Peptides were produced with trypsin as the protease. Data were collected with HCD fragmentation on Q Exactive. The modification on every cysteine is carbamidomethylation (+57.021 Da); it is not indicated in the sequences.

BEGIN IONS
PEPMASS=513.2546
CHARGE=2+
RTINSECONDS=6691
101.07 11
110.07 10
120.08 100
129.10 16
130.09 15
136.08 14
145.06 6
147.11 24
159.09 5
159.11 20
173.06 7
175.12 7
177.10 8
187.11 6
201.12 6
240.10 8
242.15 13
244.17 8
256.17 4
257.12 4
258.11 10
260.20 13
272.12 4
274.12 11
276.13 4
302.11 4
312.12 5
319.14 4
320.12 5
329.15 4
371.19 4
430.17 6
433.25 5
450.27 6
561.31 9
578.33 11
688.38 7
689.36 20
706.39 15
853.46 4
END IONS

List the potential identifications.
* DGFQQW[+3.9949]LK, 0.90

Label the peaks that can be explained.
101.07: imm(Q), 120.08: imm(F), 129.10: y1-H2O, 130.09: y1-NH3, 145.06: a2, 147.11: y1, 159.09: imm(W), 173.06: b2, 257.12: internal-QQ, 260.20: y2, 276.13: internal-FQ, 302.11: b3-H2O, 319.14: internal-QW[+3.9949], 320.12: b3, 430.17: b4-H2O, 433.25: y3-NH3, 450.27: y3, 561.31: y4-NH3, 578.33: y4, 689.36: y5-NH3, 706.39: y5, 853.46: y6

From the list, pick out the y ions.
y1, y2, y3, y4, y5 and y6.

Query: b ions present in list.
b2 and b3.